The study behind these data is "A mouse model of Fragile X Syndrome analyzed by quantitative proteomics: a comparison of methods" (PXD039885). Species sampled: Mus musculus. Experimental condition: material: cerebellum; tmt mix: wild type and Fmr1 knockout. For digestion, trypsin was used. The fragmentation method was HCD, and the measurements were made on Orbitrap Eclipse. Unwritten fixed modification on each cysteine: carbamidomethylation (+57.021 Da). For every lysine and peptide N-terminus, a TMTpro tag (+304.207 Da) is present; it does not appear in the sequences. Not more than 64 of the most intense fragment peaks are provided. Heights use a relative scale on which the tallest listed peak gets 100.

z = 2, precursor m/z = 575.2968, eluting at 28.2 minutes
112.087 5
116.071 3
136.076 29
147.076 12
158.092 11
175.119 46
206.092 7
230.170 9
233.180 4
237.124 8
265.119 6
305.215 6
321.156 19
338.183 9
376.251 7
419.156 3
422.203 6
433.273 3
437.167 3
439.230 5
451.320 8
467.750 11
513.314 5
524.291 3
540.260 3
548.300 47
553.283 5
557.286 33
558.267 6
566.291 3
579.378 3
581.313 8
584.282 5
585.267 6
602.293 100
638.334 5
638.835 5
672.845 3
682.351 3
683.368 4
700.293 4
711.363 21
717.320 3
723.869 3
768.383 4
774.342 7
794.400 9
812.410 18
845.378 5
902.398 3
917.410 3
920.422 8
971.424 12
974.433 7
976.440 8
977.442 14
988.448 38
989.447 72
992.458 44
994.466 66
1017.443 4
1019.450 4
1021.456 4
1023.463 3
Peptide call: AGDYTYR (high)
Modified residues: only the fixed ones
Molecular formula: C45[13C]7H77N11[15N]2O16
Theoretical neutral mass: 1148.5787 Da
Precursor mass error: +0.3 ppm
Bonds covered: 6 of 6
Neutral mass: 1148.579 Da
What each peak is: 112.087 (imm. R-17); 136.076 (imm. Y); 158.092 (y1-17); 175.119 (y1); 237.124 (int. YT-28); 265.119 (int. YT); 305.215 (cleaved tag); 321.156 (y2-17); 338.183 (y2); 376.251 (b1); 422.203 (y3-17); 433.273 (b2); 437.167 (int. GDYT); 439.230 (y3); 548.300 (b3); 566.291 (p-18^2); 584.282 (y4-18); 585.267 (y4-17); 602.293 (y4); 683.368 (a4); 700.293 (y5-17); 711.363 (b4); 717.320 (y5); 774.342 (y6); 794.400 (b5-18); 812.410 (b5)